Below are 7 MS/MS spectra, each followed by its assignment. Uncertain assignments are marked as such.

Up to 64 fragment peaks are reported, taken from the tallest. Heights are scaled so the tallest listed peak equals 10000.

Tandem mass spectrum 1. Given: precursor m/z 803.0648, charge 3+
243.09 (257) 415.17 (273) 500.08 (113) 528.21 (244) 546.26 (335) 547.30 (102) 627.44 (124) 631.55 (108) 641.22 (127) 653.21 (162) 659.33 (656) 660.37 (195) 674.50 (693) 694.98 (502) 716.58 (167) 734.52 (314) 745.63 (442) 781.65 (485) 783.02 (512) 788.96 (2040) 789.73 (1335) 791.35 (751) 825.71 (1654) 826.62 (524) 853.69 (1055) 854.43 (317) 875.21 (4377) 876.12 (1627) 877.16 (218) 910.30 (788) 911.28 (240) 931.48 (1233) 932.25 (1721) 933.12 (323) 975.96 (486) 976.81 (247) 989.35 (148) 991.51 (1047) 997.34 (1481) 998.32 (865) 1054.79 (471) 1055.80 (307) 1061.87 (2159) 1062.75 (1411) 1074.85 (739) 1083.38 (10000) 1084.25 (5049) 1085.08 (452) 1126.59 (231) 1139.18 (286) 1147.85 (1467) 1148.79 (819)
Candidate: IEGDMIVC[+57.0215]AAYAHELPK[+43.0058]YGVK, tentative, 55%
Peak labels:
243.09 (257)[b2] 415.17 (273)[b4] 500.08 (113)[?] 528.21 (244)[b5-H2O] 546.26 (335)[b5] 547.30 (102)[b5 isotope] 627.44 (124)[?] 631.55 (108)[?] 641.22 (127)[?] 653.21 (162)[?] 659.33 (656)[b6] 660.37 (195)[b6 isotope] 674.50 (693)[y11++] 694.98 (502)[?] 716.58 (167)[?] 734.52 (314)[y6] 745.63 (442)[y13++] 781.65 (485)[?] 783.02 (512)[?] 788.96 (2040)[?] 789.73 (1335)[?] 791.35 (751)[?] 825.71 (1654)[y14++] 826.62 (524)[?] 853.69 (1055)[?] 854.43 (317)[?] 875.21 (4377)[y15++] 876.12 (1627)[?] 877.16 (218)[?] 910.30 (788)[?] 911.28 (240)[?] 931.48 (1233)[y16++] 932.25 (1721)[?] 933.12 (323)[?] 975.96 (486)[?] 976.81 (247)[?] 989.35 (148)[b9] 991.51 (1047)[?] 997.34 (1481)[y17++] 998.32 (865)[?] 1054.79 (471)[y18++] 1055.80 (307)[?] 1061.87 (2159)[?] 1062.75 (1411)[?] 1074.85 (739)[?] 1083.38 (10000)[y19++] 1084.25 (5049)[?] 1085.08 (452)[?] 1126.59 (231)[?] 1139.18 (286)[?] 1147.85 (1467)[y20++] 1148.79 (819)[?]

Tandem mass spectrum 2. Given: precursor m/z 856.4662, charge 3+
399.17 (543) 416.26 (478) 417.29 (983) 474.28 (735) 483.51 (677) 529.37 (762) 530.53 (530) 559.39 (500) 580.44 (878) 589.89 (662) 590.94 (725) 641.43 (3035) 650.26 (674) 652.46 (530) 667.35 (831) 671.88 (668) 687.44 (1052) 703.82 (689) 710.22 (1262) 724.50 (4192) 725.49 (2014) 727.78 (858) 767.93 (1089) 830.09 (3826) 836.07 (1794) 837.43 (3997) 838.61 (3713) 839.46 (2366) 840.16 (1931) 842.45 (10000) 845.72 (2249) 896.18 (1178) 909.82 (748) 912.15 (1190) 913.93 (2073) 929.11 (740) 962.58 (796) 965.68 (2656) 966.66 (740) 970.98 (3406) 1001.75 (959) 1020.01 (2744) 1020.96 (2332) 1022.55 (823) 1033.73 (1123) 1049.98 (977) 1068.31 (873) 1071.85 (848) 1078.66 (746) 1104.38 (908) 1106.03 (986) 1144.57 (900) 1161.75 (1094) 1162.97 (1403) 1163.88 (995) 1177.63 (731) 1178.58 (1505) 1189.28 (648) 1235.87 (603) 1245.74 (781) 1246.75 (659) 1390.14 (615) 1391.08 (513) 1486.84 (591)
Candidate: [+43.0058]-GISDLVLKEYLDNVQLGHILER, leaning, 80%
Peak labels:
399.17 (543)[?] 416.26 (478)[b4] 417.29 (983)[y3] 474.28 (735)[?] 483.51 (677)[y8++] 529.37 (762)[b5] 530.53 (530)[?] 559.39 (500)[?] 580.44 (878)[?] 589.89 (662)[y10++] 590.94 (725)[?] 641.43 (3035)[?] 650.26 (674)[?] 652.46 (530)[?] 667.35 (831)[y5] 671.88 (668)[?] 687.44 (1052)[?] 703.82 (689)[y12++] 710.22 (1262)[?] 724.50 (4192)[y6] 725.49 (2014)[y6 isotope] 727.78 (858)[?] 767.93 (1089)[?] 830.09 (3826)[?] 836.07 (1794)[?] 837.43 (3997)[y7] 838.61 (3713)[?] 839.46 (2366)[?] 840.16 (1931)[?] 842.45 (10000)[?] 845.72 (2249)[?] 896.18 (1178)[?] 909.82 (748)[?] 912.15 (1190)[?] 913.93 (2073)[?] 929.11 (740)[?] 962.58 (796)[?] 965.68 (2656)[y8] 966.66 (740)[y8 isotope] 970.98 (3406)[y16++] 1001.75 (959)[?] 1020.01 (2744)[b18++ or y17++] 1020.96 (2332)[?] 1022.55 (823)[?] 1033.73 (1123)[?] 1049.98 (977)[?] 1068.31 (873)[?] 1071.85 (848)[?] 1078.66 (746)[?] 1104.38 (908)[?] 1106.03 (986)[?] 1144.57 (900)[b10-NH3] 1161.75 (1094)[b10 or y10-NH3] 1162.97 (1403)[?] 1163.88 (995)[?] 1177.63 (731)[y20++] 1178.58 (1505)[y10] 1189.28 (648)[?] 1235.87 (603)[?] 1245.74 (781)[?] 1246.75 (659)[?] 1390.14 (615)[?] 1391.08 (513)[?] 1486.84 (591)[b13-NH3]

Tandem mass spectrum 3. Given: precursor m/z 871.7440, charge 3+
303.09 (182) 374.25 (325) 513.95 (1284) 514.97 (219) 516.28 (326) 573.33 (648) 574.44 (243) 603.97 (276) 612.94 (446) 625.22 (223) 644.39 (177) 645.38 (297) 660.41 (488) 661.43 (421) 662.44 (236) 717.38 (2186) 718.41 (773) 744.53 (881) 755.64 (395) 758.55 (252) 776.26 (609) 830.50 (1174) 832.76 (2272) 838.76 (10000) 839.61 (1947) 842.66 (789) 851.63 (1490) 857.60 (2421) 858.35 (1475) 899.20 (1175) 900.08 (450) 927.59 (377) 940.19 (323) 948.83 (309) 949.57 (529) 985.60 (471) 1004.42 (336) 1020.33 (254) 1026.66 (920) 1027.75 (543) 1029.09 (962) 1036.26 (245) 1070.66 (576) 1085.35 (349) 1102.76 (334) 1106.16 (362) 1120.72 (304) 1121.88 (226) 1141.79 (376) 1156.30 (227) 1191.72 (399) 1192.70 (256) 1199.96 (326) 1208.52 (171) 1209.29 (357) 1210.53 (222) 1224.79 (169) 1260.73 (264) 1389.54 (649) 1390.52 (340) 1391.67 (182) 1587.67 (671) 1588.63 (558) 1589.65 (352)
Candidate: [+43.0058]-GPPDFSSDEEREPTPVLGSGAAAAGR, fairly confident, 85%
Bonds covered: 14 of 25
Peak labels:
303.09 (182)[?] 374.25 (325)[y4] 513.95 (1284)[y12++] 514.97 (219)[?] 516.28 (326)[y6] 573.33 (648)[y7] 574.44 (243)[y7 isotope] 603.97 (276)[?] 612.94 (446)[y14++] 625.22 (223)[?] 644.39 (177)[b6] 645.38 (297)[?] 660.41 (488)[y8] 661.43 (421)[?] 662.44 (236)[?] 717.38 (2186)[y9] 718.41 (773)[y9 isotope] 744.53 (881)[?] 755.64 (395)[y16++] 758.55 (252)[?] 776.26 (609)[?] 830.50 (1174)[y10] 832.76 (2272)[y25-H2O+++ or y25-NH3+++] 838.76 (10000)[y25+++] 839.61 (1947)[?] 842.66 (789)[?] 851.63 (1490)[?] 857.60 (2421)[?] 858.35 (1475)[?] 899.20 (1175)[?] 900.08 (450)[?] 927.59 (377)[?] 940.19 (323)[?] 948.83 (309)[?] 949.57 (529)[?] 985.60 (471)[y20++] 1004.42 (336)[?] 1020.33 (254)[?] 1026.66 (920)[y12] 1027.75 (543)[y12 isotope] 1029.09 (962)[y21++] 1036.26 (245)[?] 1070.66 (576)[?] 1085.35 (349)[?] 1102.76 (334)[y22++] 1106.16 (362)[?] 1120.72 (304)[b22++] 1121.88 (226)[?] 1141.79 (376)[?] 1156.30 (227)[?] 1191.72 (399)[b24++] 1192.70 (256)[?] 1199.96 (326)[?] 1208.52 (171)[?] 1209.29 (357)[?] 1210.53 (222)[?] 1224.79 (169)[y14] 1260.73 (264)[?] 1389.54 (649)[b12] 1390.52 (340)[b12 isotope] 1391.67 (182)[?] 1587.67 (671)[b14] 1588.63 (558)[b14 isotope] 1589.65 (352)[?]

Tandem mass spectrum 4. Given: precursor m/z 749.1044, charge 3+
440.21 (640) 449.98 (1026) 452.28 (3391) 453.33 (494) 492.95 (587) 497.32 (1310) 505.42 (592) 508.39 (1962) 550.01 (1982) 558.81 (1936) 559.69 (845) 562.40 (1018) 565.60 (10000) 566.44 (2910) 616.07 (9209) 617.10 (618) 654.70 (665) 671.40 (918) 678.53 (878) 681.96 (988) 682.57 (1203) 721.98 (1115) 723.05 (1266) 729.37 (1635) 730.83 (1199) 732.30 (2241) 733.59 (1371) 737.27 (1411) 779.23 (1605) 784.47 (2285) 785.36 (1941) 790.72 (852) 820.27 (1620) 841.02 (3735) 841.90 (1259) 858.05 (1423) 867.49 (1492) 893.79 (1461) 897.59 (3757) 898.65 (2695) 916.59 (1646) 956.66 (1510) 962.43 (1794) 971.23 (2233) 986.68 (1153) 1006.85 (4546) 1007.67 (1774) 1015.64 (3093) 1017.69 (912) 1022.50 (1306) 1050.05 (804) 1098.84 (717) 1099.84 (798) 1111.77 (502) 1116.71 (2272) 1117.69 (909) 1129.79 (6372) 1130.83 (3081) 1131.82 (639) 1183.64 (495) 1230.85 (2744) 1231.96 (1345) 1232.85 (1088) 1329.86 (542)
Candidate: AISAK[+43.0058]GMTLVTPLQLLLFASK, leaning, 75%; else [+43.0058]-AISAKGMTLVTPLQLLLFASK, doubtful, 15%
Localization is not certain.
Peak labels, assuming the first:
440.21 (640)[?] 449.98 (1026)[?] 452.28 (3391)[y4] 453.33 (494)[y4 isotope] 492.95 (587)[?] 497.32 (1310)[b5-NH3] 505.42 (592)[?] 508.39 (1962)[b10++] 550.01 (1982)[b11-H2O++] 558.81 (1936)[b11++] 559.69 (845)[?] 562.40 (1018)[?] 565.60 (10000)[y10++] 566.44 (2910)[?] 616.07 (9209)[y11++] 617.10 (618)[?] 654.70 (665)[?] 671.40 (918)[?] 678.53 (878)[y6] 681.96 (988)[?] 682.57 (1203)[?] 721.98 (1115)[y13++] 723.05 (1266)[?] 729.37 (1635)[?] 730.83 (1199)[?] 732.30 (2241)[?] 733.59 (1371)[?] 737.27 (1411)[?] 779.23 (1605)[?] 784.47 (2285)[b15++] 785.36 (1941)[?] 790.72 (852)[?] 820.27 (1620)[?] 841.02 (3735)[b16++] 841.90 (1259)[?] 858.05 (1423)[?] 867.49 (1492)[?] 893.79 (1461)[?] 897.59 (3757)[b17++] 898.65 (2695)[?] 916.59 (1646)[b9] 956.66 (1510)[?] 962.43 (1794)[?] 971.23 (2233)[b18++] 986.68 (1153)[?] 1006.85 (4546)[b19++] 1007.67 (1774)[?] 1015.64 (3093)[b10] 1017.69 (912)[?] 1022.50 (1306)[?] 1050.05 (804)[b20++] 1098.84 (717)[?] 1099.84 (798)[?] 1111.77 (502)[y10-H2O] 1116.71 (2272)[b11] 1117.69 (909)[b11 isotope] 1129.79 (6372)[y10] 1130.83 (3081)[y10 isotope] 1131.82 (639)[?] 1183.64 (495)[?] 1230.85 (2744)[y11] 1231.96 (1345)[y11 isotope] 1232.85 (1088)[?] 1329.86 (542)[y12]

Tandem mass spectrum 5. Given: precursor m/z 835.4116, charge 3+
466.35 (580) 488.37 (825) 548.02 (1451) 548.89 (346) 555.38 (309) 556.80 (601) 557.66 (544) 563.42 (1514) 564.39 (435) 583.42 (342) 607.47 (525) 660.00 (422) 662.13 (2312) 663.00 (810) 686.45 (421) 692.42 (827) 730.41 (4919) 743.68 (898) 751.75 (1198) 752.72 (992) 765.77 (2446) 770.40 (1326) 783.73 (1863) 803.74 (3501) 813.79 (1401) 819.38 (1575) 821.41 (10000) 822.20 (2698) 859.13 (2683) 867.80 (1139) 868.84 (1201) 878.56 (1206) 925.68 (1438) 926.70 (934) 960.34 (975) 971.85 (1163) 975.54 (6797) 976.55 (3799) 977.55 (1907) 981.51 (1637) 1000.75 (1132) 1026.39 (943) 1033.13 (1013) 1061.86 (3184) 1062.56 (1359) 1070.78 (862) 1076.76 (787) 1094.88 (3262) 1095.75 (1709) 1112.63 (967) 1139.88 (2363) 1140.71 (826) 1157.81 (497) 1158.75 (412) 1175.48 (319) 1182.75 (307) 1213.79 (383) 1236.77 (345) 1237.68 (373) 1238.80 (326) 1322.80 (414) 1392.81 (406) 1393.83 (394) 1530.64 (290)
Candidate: [+43.0058]-LC[+57.0215]PLKDEPWPIHPWEPGSFR, fairly confident, 85%
Bonds covered: 12 of 19
Peak labels:
466.35 (580)[y4] 488.37 (825)[y8++] 548.02 (1451)[?] 548.89 (346)[?] 555.38 (309)[?] 556.80 (601)[y9++] 557.66 (544)[?] 563.42 (1514)[y5] 564.39 (435)[y5 isotope] 583.42 (342)[?] 607.47 (525)[?] 660.00 (422)[?] 662.13 (2312)[y11++] 663.00 (810)[?] 686.45 (421)[?] 692.42 (827)[y6] 730.41 (4919)[y18+++] 743.68 (898)[?] 751.75 (1198)[?] 752.72 (992)[?] 765.77 (2446)[b12++] 770.40 (1326)[b6] 783.73 (1863)[y19+++] 803.74 (3501)[y13++] 813.79 (1401)[b13++] 819.38 (1575)[?] 821.41 (10000)[?] 822.20 (2698)[?] 859.13 (2683)[y14-H2O++] 867.80 (1139)[?] 868.84 (1201)[?] 878.56 (1206)[y7] 925.68 (1438)[y15++] 926.70 (934)[?] 960.34 (975)[?] 971.85 (1163)[b15++] 975.54 (6797)[y8] 976.55 (3799)[y8 isotope] 977.55 (1907)[?] 981.51 (1637)[?] 1000.75 (1132)[?] 1026.39 (943)[?] 1033.13 (1013)[?] 1061.86 (3184)[?] 1062.56 (1359)[?] 1070.78 (862)[?] 1076.76 (787)[?] 1094.88 (3262)[y18++] 1095.75 (1709)[?] 1112.63 (967)[y9] 1139.88 (2363)[?] 1140.71 (826)[?] 1157.81 (497)[?] 1158.75 (412)[?] 1175.48 (319)[?] 1182.75 (307)[b9] 1213.79 (383)[?] 1236.77 (345)[?] 1237.68 (373)[?] 1238.80 (326)[?] 1322.80 (414)[y11] 1392.81 (406)[b11] 1393.83 (394)[b11 isotope] 1530.64 (290)[?]

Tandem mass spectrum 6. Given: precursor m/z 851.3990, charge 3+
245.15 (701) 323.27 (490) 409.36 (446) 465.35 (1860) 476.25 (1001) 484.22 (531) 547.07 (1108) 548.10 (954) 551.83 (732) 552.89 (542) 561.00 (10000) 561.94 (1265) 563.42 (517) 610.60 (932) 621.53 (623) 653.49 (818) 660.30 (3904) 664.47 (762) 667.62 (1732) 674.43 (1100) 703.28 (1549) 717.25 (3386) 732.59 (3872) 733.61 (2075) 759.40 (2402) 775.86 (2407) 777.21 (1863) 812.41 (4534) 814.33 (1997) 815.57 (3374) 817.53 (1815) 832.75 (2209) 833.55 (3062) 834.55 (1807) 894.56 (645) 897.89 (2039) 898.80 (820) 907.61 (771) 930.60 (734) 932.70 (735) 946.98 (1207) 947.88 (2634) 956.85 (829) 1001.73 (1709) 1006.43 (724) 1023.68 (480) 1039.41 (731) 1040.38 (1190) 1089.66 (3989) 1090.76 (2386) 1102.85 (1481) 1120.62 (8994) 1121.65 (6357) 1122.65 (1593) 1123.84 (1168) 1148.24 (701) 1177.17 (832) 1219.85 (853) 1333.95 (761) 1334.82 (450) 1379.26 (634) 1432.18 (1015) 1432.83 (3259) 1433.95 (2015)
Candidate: [+43.0058]-GVFEAIVDQSPFVPEETMEEQK, fairly confident, 85%
Bonds covered: 10 of 21
Peak labels:
245.15 (701)[?] 323.27 (490)[?] 409.36 (446)[?] 465.35 (1860)[?] 476.25 (1001)[b4] 484.22 (531)[?] 547.07 (1108)[?] 548.10 (954)[?] 551.83 (732)[?] 552.89 (542)[?] 561.00 (10000)[y9++] 561.94 (1265)[?] 563.42 (517)[?] 610.60 (932)[y10++] 621.53 (623)[?] 653.49 (818)[?] 660.30 (3904)[b6] 664.47 (762)[y5] 667.62 (1732)[b12++] 674.43 (1100)[?] 703.28 (1549)[?] 717.25 (3386)[b13++] 732.59 (3872)[y12++] 733.61 (2075)[?] 759.40 (2402)[b7] 775.86 (2407)[y13++] 777.21 (1863)[?] 812.41 (4534)[?] 814.33 (1997)[?] 815.57 (3374)[?] 817.53 (1815)[?] 832.75 (2209)[?] 833.55 (3062)[?] 834.55 (1807)[?] 894.56 (645)[?] 897.89 (2039)[y15++] 898.80 (820)[?] 907.61 (771)[?] 930.60 (734)[?] 932.70 (735)[?] 946.98 (1207)[y16++] 947.88 (2634)[?] 956.85 (829)[?] 1001.73 (1709)[b18-H2O++] 1006.43 (724)[y8-NH3] 1023.68 (480)[y8] 1039.41 (731)[y18++] 1040.38 (1190)[?] 1089.66 (3989)[b10] 1090.76 (2386)[b10 isotope] 1102.85 (1481)[?] 1120.62 (8994)[y9] 1121.65 (6357)[y9 isotope] 1122.65 (1593)[?] 1123.84 (1168)[?] 1148.24 (701)[?] 1177.17 (832)[y20++] 1219.85 (853)[?] 1333.95 (761)[?] 1334.82 (450)[?] 1379.26 (634)[?] 1432.18 (1015)[?] 1432.83 (3259)[b13] 1433.95 (2015)[b13 isotope]

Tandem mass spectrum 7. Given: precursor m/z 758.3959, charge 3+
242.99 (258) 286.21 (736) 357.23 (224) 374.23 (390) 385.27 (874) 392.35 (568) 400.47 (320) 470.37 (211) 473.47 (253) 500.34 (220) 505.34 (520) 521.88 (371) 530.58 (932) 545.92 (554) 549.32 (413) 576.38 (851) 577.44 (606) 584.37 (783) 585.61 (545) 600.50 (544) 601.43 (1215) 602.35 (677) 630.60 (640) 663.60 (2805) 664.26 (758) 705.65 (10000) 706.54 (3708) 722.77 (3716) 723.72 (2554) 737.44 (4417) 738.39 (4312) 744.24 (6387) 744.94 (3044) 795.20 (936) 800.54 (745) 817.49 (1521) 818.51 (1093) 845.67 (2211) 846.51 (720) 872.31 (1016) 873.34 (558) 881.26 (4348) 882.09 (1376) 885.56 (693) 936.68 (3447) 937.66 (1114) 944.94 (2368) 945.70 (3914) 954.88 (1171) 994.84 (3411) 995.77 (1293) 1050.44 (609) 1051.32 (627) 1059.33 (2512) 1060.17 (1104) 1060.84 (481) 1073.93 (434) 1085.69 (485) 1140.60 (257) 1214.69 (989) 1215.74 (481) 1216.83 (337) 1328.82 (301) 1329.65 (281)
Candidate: [+43.0058]-LEVQATDREENKQIALGTSK, fairly confident, 85%
Bonds covered: 14 of 19
Peak labels:
242.99 (258)[?] 286.21 (736)[b2] 357.23 (224)[a3] 374.23 (390)[y4-H2O] 385.27 (874)[b3] 392.35 (568)[y4] 400.47 (320)[?] 470.37 (211)[?] 473.47 (253)[y9++] 500.34 (220)[?] 505.34 (520)[y5] 521.88 (371)[?] 530.58 (932)[y10++ or y14+++] 545.92 (554)[?] 549.32 (413)[?] 576.38 (851)[y6] 577.44 (606)[?] 584.37 (783)[b5] 585.61 (545)[?] 600.50 (544)[?] 601.43 (1215)[?] 602.35 (677)[?] 630.60 (640)[?] 663.60 (2805)[y18+++] 664.26 (758)[?] 705.65 (10000)[?] 706.54 (3708)[?] 722.77 (3716)[?] 723.72 (2554)[?] 737.44 (4417)[y13++] 738.39 (4312)[?] 744.24 (6387)[?] 744.94 (3044)[?] 795.20 (936)[y14++] 800.54 (745)[?] 817.49 (1521)[y8] 818.51 (1093)[?] 845.67 (2211)[y15++] 846.51 (720)[?] 872.31 (1016)[y16-H2O++ or y16-NH3++] 873.34 (558)[?] 881.26 (4348)[y16++] 882.09 (1376)[?] 885.56 (693)[?] 936.68 (3447)[?] 937.66 (1114)[?] 944.94 (2368)[y17++] 945.70 (3914)[y9] 954.88 (1171)[?] 994.84 (3411)[y18++] 995.77 (1293)[?] 1050.44 (609)[?] 1051.32 (627)[?] 1059.33 (2512)[y19++] 1060.17 (1104)[?] 1060.84 (481)[?] 1073.93 (434)[?] 1085.69 (485)[b9] 1140.60 (257)[?] 1214.69 (989)[b10] 1215.74 (481)[b10 isotope] 1216.83 (337)[?] 1328.82 (301)[?] 1329.65 (281)[?]

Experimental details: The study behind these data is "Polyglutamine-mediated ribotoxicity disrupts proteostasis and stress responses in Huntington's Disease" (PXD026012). Species listed for the study: Homo sapiens and Mus musculus. Enzyme used for proteolysis: trypsin. Fragment m/z values are accurate only to about 0.5.